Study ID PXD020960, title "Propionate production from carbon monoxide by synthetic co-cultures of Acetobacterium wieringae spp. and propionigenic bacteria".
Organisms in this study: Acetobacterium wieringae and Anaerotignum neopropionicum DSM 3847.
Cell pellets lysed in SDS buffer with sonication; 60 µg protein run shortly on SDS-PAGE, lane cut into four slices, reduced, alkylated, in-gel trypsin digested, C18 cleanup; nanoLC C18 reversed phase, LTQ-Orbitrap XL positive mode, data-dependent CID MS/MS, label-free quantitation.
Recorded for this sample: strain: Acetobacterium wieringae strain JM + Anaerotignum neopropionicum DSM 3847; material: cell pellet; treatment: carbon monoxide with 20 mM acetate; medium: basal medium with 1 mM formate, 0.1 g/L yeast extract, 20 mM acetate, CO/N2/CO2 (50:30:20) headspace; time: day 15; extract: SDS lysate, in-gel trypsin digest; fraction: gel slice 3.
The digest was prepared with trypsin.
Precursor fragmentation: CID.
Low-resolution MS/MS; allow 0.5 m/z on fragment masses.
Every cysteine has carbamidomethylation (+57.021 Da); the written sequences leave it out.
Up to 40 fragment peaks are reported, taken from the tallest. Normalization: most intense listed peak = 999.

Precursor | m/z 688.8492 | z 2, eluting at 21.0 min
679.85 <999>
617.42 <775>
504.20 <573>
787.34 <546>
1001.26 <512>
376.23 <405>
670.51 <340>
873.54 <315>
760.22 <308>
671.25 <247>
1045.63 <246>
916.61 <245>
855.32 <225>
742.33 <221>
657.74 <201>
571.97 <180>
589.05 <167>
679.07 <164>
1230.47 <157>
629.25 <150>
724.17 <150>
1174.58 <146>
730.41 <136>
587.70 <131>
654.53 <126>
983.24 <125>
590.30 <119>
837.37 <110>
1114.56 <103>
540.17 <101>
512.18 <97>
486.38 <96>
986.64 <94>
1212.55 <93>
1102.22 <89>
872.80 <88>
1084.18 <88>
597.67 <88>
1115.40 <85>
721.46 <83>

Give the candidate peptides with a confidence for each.
  TTEEEGILQTQK, probability 0.99

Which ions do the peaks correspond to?
  376.23 y3
  504.20 y4
  587.70 y10++
  617.42 y5
  629.25 b6-H2O
  679.85 parent-H2O++
  730.41 y6
  742.33 b7-H2O
  760.22 b7
  787.34 y7
  855.32 b8-H2O
  873.54 b8
  916.61 y8
  1001.26 b9
  1045.63 y9
  1174.58 y10
  1212.55 b11-H2O
  1230.47 b11

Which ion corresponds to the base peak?
The peak at m/z 679.85 comes from parent-H2O++, that is, the whole peptide after loss of water.

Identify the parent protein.
Flavodoxin (CLNEO_02950, A0A136WIZ0, Anaerotignum neopropionicum), residues 145 to 156.

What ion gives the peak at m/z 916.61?
m/z 916.61 = y8; the last 8 residues (EGILQTQK), charge 1+.

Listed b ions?
b7, b8, b9 and b11.